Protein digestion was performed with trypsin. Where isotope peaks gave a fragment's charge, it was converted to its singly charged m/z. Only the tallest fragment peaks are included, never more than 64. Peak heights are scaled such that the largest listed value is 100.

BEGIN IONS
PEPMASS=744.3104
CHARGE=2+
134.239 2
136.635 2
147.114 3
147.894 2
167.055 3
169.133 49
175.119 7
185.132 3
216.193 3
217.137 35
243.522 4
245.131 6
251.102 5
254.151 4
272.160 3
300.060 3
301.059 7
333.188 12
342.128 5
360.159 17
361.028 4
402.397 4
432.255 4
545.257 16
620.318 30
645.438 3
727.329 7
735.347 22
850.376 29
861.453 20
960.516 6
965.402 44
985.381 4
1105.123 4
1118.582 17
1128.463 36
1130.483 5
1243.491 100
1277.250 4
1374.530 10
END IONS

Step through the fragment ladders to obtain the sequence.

Precursor at m/z 744.3104 and 2+, hence neutral mass 1486.606 Da.

Starting from water plus a proton (19.018), the y series reads from the C-terminus:
y1 175.119: +156.101 = R
y3 333.188: +158.069 = possibly A + S, or G + T (order not shown)
y4 432.255: +99.067 = V
y6 620.318: +188.063 = possibly G + M, or S + T (order not shown)
y7 735.347: +115.029 = D
y8 850.376: +115.029 = D
y9 965.402: +115.026 = D
y10 1128.463: +163.061 = Y
y11 1243.491: +115.028 = D
y12 1374.530: +131.039 = M
From the last y ion to the intact peptide (MH+): 113.08 = L/I

b fragments, read from the N-terminus, starting with one proton (1.007):
b2 245.131: +244.124 = possibly F + P, or L/I + M (order not shown)
b3 360.159: +115.028 = D

Sequence with mass gaps: LMDYDDD(188.063 Da)V(158.069 Da)R. Any L could be I.

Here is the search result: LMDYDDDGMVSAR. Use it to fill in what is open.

188.063: GM, 188.062 by calculation
158.069: SA, 158.069 by calculation
Total: 1486.607 Da calculated, 1486.606 Da from the precursor.

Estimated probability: 99%
Explained peaks: y1+ at 175.12, a2+ at 217.14, b2+ at 245.13, y3+ at 333.19, b3+ at 360.16, y4+ at 432.26, y6+ at 620.32, y7+ at 735.35, y8+ at 850.38, y9+ at 965.40, y10+ at 1128.46, y11+ at 1243.49, y12+ at 1374.53